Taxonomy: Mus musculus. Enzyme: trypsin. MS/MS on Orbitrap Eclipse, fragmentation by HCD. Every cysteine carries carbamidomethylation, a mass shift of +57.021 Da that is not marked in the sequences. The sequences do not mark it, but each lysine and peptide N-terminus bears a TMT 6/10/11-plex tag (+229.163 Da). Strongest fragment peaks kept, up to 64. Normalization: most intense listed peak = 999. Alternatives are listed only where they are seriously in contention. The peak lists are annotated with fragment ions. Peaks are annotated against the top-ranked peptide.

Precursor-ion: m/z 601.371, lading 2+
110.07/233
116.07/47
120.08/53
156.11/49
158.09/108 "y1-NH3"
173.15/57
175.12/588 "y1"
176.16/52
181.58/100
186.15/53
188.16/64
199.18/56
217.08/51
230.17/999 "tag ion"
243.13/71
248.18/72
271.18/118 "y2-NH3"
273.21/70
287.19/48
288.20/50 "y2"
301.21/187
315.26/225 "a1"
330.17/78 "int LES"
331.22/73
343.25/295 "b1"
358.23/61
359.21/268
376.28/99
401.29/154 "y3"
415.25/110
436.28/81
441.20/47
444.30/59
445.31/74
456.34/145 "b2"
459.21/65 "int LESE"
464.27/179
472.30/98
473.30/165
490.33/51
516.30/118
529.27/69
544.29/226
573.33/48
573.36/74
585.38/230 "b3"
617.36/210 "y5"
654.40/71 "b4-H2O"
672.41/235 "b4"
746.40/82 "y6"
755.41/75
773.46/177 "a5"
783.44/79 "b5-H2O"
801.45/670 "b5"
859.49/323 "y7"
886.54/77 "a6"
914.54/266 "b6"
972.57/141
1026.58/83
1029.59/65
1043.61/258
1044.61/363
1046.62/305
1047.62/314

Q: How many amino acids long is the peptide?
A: The peptide has 8 residues.

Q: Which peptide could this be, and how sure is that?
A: ILESELLR
ID confidence: confident

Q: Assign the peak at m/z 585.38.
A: For m/z 585.38, the assignment is b3: the first 3 residues (ILE), charge 1+.

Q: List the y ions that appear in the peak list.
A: y1, y2, y3, y5, y6 and y7.